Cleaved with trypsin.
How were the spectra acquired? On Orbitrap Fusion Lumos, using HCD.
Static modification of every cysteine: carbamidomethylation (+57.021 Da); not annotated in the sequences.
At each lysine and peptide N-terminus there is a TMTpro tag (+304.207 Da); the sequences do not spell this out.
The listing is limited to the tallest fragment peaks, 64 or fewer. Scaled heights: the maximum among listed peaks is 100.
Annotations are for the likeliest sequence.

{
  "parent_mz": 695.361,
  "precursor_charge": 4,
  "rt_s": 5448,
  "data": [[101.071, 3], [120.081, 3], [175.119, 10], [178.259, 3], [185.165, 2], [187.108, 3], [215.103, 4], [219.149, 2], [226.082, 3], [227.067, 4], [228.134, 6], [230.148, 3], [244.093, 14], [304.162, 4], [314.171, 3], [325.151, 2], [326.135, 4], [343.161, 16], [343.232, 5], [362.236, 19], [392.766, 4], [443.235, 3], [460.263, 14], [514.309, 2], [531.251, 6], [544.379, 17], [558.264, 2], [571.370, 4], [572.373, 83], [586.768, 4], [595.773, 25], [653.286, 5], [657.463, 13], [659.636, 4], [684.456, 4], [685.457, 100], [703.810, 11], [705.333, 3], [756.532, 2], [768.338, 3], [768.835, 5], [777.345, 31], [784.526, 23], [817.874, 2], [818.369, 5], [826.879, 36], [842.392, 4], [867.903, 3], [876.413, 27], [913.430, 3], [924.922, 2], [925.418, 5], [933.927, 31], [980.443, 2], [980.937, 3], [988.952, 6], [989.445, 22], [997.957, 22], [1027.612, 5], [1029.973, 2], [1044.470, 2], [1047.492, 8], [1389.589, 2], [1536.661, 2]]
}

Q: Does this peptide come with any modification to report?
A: No, there is none to report.

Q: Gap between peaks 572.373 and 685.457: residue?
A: Gap 113.084: leucine or isoleucine (L/I), residue mass 113.084.

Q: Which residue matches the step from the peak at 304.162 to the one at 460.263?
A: The peaks are 156.101 apart, matching arginine (R) with residue mass 156.101.

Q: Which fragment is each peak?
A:
175.119  y1
304.162  y2
460.263  y3
531.251  y8++
595.773  y9++
653.286  y10++
703.810  y11++
777.345  y12++
826.879  y13++
876.413  y14++
933.927  y15++
997.957  y16++
1047.492  y17++
362.236  b1
572.373  b3
685.457  b4
784.526  b5
1027.612  b7
443.235  y3-NH3
558.264  y4-NH3
705.333  y5-NH3
842.392  y6-NH3
913.430  y7-NH3
1044.470  y8-NH3
586.768  y9-H2O++
1389.589  y11-NH3
1536.661  y12-NH3
768.338  y12-H2O++
768.835  y12-NH3++
817.874  y13-H2O++
818.369  y13-NH3++
867.903  y14-NH3++
924.922  y15-H2O++
925.418  y15-NH3++
988.952  y16-H2O++
989.445  y16-NH3++
544.379  a3
657.463  a4
756.532  a5
187.108  internal-DV-CO
215.103  internal-DV
228.134  internal-VQ
244.093  internal-QD
314.171  internal-DVV
343.161  internal-VQD
101.071  imm. Q
120.081  imm. F

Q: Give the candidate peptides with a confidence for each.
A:
1. GPLLVQDVVFTDEMAHFDRER, probability 0.99

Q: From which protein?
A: Catalase (Cat, P24270), residues 48 to 68 (shared; other genes: 1).

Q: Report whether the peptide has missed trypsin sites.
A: 1 altogether: after R19.